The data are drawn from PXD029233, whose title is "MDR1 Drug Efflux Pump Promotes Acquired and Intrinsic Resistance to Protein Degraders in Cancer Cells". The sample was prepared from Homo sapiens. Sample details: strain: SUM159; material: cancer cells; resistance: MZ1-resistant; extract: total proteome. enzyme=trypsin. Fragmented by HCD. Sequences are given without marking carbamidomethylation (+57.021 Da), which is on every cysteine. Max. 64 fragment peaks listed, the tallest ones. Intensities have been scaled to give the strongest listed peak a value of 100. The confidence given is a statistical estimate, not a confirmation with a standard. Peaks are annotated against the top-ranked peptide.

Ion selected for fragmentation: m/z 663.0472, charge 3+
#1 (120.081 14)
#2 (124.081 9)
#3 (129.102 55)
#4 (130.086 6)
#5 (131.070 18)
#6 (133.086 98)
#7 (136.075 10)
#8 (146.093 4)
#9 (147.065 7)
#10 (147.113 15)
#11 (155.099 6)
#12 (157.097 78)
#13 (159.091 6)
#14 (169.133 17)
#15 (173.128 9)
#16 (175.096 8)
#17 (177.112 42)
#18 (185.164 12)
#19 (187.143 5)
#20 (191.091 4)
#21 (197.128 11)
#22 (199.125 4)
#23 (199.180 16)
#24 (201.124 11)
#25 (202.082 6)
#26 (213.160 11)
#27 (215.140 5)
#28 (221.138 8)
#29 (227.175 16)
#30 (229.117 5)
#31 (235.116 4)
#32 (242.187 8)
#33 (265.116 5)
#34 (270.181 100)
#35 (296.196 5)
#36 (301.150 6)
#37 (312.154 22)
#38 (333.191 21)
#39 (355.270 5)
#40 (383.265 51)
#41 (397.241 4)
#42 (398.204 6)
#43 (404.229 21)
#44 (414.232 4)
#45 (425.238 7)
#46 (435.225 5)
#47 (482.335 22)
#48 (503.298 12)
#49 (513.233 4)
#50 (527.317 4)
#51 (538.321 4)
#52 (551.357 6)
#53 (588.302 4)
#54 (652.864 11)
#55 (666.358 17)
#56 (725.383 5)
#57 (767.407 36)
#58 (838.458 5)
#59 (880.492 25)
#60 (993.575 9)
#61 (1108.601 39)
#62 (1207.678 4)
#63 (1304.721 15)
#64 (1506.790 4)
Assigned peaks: 129.102 a1 | 130.086 y1-17 | 136.075 Y immonium | 147.113 y1 | 157.097 b1 | 159.091 W immonium | 169.133 PV-28 internal | 185.164 IV-28 internal | 187.143 LT-28 internal | 197.128 PV internal | 199.180 LI-28 internal | 201.124 DI-28 internal | 202.082 SN internal | 213.160 IV internal | 215.140 LT internal | 227.175 LI internal | 229.117 DI internal | 242.187 a2 | 265.116 TY internal | 270.181 b2 | 301.150 VSN internal | 312.154 PVD internal | 333.191 y2 | 355.270 a3 | 383.265 b3 | 398.204 VSNP internal | 404.229 y3 | 414.232 IVSN internal | 425.238 PVDI internal | 435.225 TYVA internal | 482.335 b4 | 503.298 y4 | 538.321 PVDIL internal | 551.357 b5-18 | 652.864 y11^2 | 666.358 y5 | 767.407 y6 | 880.492 y7 | 993.575 y8 | 1108.601 y9 | 1207.678 y10 | 1304.721 y11
Interpretation: (+43.01)-LLIVSNPVDILTYVAWK
Conf.: 75%
Alternatives: (+43.01)-LIIVSNPVDILTYVAWK, 15%
The I/L forms fit the peaks equally well.